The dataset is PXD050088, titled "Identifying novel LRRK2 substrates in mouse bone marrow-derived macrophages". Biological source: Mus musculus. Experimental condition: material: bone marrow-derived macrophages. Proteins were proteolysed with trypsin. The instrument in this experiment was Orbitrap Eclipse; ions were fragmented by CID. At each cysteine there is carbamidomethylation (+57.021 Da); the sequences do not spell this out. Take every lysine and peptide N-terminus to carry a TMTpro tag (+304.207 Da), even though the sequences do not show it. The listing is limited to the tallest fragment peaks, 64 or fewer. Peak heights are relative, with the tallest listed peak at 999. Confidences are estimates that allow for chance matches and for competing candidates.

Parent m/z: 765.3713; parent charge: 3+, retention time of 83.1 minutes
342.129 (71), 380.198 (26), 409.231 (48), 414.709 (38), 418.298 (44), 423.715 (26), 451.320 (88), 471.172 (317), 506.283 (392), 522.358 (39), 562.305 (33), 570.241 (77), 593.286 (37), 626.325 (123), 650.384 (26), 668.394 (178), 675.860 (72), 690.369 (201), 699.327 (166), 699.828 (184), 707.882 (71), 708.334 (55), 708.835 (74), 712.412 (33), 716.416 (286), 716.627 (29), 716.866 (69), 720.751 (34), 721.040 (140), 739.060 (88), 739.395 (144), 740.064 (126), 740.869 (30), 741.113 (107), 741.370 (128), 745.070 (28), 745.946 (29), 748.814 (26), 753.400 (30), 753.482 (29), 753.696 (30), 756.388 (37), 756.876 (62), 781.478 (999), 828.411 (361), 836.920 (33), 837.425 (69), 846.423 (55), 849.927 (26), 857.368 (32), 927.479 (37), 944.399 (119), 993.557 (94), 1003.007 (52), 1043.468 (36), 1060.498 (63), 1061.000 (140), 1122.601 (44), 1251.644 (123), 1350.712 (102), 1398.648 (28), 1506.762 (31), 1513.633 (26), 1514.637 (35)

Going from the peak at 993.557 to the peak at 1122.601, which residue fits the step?
Taking the difference yields 129.044, in agreement with glutamate (E), residue mass 129.043.

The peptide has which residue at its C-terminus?
That is arginine (R).

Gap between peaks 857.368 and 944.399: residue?
The gap equals 87.031 and corresponds to serine (S), which has a residue mass of 87.032.

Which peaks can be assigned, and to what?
[(409.231, "y3 +PHR"), (506.283, "y4 +P"), (690.369, "y6 +PS"), (857.368, "y7 +S(+79.97)"), (944.399, "y8 +S"), (1043.468, "y9 +V"), (1513.633, "y13"), (418.298, "b1 +I"), (668.394, "b3 +SY"), (781.478, "b4 +I"), (993.557, "b6 +PD"), (1122.601, "b7 +E"), (1251.644, "b8 +E"), (1350.712, "b9 +V"), (1060.498, "b16++"), (380.198, "y7-H3PO4++"), (846.423, "y8-H3PO4"), (423.715, "y8-H3PO4++"), (708.334, "y13-H3PO4++"), (650.384, "b3-H2O"), (1506.762, "b11-H3PO4"), (753.482, "a4"), (342.129, "int PDE"), (471.172, "int PDEE"), (570.241, "int PDEEV"), (708.835, "y13-H3PO4++ iso1"), (1061.000, "b16++ iso1"), (1514.637, "y13 iso1")]

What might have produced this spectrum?
ISYIPDEEVSS(+79.97)PSPPHR
Conf.: fairly high, 95%